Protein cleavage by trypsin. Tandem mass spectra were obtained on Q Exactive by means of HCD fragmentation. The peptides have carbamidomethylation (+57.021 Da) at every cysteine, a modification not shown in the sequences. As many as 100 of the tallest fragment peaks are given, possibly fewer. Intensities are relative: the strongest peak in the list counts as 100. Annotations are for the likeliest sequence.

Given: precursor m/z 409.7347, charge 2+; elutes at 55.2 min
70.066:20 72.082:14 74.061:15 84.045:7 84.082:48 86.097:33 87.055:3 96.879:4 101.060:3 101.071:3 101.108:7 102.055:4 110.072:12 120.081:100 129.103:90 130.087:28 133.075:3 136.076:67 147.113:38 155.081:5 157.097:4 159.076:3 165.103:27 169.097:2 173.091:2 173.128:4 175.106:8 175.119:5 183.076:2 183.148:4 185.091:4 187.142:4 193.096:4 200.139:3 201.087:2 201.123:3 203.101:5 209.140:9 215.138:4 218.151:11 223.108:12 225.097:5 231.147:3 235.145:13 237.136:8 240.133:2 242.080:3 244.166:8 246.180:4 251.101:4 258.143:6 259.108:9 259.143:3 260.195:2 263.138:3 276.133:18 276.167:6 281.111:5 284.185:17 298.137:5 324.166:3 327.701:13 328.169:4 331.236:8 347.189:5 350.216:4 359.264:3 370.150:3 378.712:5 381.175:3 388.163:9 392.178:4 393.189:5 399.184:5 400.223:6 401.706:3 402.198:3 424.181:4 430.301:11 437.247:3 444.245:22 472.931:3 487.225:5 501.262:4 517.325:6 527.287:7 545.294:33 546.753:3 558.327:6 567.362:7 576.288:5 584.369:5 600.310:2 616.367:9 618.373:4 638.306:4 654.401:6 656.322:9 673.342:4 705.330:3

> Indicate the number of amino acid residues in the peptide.
It contains 8 residues.

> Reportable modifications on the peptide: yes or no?
No.

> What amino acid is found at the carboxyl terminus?
Lysine, symbol K.

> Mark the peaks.
147.113: y1+ +K
246.180: y2+ +V
359.264: y3+ +L
430.301: y4+ +A
517.325: y5+ +S
618.373: y6+ +T
201.087: b2+ +EA
129.103: y1-H2O+
130.087: y1-NH3+
183.076: b2-H2O+
102.055: a1+
173.091: a2+
72.082: imm V
74.061: imm T
84.045: imm E-H2O
84.082: imm K-NH3
86.097: imm L/I
101.108: imm K

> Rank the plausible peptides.
EATSALVK, high

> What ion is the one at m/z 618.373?
Assignment for m/z 618.373: y6+, i.e. the last 6 residues (TSALVK), charge 1+.